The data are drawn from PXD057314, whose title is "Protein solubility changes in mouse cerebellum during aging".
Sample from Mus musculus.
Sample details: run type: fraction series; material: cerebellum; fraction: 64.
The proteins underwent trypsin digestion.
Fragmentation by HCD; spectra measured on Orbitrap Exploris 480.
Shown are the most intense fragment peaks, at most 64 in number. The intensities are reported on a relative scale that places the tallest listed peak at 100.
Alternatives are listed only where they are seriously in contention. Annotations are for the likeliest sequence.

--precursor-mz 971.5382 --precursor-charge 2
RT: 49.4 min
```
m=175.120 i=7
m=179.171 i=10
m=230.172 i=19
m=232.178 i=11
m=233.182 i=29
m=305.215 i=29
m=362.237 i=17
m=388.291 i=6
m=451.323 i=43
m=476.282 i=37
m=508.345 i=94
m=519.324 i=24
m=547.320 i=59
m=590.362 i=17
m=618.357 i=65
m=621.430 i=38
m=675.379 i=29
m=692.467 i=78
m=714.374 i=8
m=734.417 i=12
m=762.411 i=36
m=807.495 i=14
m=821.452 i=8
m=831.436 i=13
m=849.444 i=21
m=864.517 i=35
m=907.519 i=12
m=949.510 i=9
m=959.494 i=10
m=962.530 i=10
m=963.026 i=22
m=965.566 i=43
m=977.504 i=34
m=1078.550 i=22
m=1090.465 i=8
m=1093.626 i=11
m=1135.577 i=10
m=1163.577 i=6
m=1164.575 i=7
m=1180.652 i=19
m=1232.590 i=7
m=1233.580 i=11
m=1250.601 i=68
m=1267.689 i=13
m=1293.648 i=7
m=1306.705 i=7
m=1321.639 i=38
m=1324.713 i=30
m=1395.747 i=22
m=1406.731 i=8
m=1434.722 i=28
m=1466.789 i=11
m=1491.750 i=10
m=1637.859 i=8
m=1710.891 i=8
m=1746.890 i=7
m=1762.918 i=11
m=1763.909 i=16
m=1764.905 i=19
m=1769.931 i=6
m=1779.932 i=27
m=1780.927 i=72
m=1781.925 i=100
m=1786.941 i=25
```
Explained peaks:
| m/z | ion |
|---|---|
| 451.32 | y1 |
| 508.35 | y2 |
| 621.43 | y3 |
| 692.47 | y4 |
| 807.50 | y5 |
| 864.52 | y6 |
| 965.57 | y7 |
| 1093.63 | y8 |
| 1180.65 | y9 |
| 1267.69 | y10 |
| 1324.71 | y11 |
| 1395.75 | y12 |
| 1466.79 | y13 |
| 362.24 | b1 |
| 476.28 | b2 |
| 547.32 | b3 |
| 618.36 | b4 |
| 675.38 | b5 |
| 762.41 | b6 |
| 849.44 | b7 |
| 977.50 | b8 |
| 1078.55 | b9 |
| 1135.58 | b10 |
| 1250.60 | b11 |
| 1321.64 | b12 |
| 1434.72 | b13 |
| 1491.75 | b14 |
| 1306.71 | y11-H2O |
| 831.44 | b7-H2O |
| 959.49 | b8-H2O |
| 1232.59 | b11-H2O |
| 1233.58 | b11-NH3 |
| 519.32 | a3 |
| 590.36 | a4 |
| 734.42 | a6 |
| 821.45 | a7 |
| 949.51 | a8 |
| 1293.65 | a12 |
| 1406.73 | a13 |
| 962.53 | prec-H2O(2+) |
| 963.03 | prec-NH3(2+) |
| 305.22 | cleaved tag |
Putative IDs:
#1 [TMTpro]-GNAAGSSQTGDALGK[TMTpro] (confidence 99%)
Modified residues: a TMTpro tag on the N-terminus and a TMTpro tag on K15
Molecular formula: C68[13C]14H138N20[15N]4O29
Monoisotopic mass: 1941.0413 Da
Error: +10.6 ppm
Share of listed intensity explained: 73%
Bond coverage: 14 of 14
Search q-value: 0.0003
Protein: Transcription factor 12 (Tcf12, Q61286)
Residues: 327-341
Species: Mus musculus
Neutral mass: 1941.062 Da
Order taken from the database: none